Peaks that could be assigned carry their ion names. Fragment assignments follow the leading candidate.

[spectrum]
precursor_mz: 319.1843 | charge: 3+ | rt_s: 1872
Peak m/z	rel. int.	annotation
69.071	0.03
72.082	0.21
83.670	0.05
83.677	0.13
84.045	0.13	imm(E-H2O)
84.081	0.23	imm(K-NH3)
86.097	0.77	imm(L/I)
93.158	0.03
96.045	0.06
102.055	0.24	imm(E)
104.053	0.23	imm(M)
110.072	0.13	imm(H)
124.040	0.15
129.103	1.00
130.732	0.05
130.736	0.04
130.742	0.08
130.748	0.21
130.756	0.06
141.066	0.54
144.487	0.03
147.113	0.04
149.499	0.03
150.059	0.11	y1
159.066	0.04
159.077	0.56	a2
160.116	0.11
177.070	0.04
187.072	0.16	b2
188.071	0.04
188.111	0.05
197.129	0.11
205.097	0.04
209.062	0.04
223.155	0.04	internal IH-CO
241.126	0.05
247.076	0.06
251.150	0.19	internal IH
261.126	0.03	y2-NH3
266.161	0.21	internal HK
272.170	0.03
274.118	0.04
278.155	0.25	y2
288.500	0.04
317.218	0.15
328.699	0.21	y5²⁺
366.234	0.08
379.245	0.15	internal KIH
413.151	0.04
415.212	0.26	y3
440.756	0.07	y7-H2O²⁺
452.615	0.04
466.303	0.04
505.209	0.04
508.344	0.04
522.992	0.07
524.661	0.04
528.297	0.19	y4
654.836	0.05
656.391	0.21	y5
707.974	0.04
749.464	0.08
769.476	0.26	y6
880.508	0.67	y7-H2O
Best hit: GEIKIHKM
Confidence: 99%
Mods: none; Cleavages seen: 6 of 7; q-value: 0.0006; From protein: LIM domain and actin-binding protein 1 (LIMA1, Q9UHB6); Species: Homo sapiens; Residues the ladder does not order: G1-E2

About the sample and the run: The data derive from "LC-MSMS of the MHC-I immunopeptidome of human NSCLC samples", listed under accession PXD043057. The material is from Homo sapiens. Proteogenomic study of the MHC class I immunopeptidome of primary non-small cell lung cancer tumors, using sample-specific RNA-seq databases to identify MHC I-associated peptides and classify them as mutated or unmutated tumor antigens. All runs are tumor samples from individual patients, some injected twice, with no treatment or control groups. The sample: material: lung tumor tissue; clinical group: non-small cell lung carcinoma; extract: MHC class I immunoprecipitation (W6/32), eluted peptides. A protease was not used on the sample before the peptides were measured. Which instrument? orbitrap.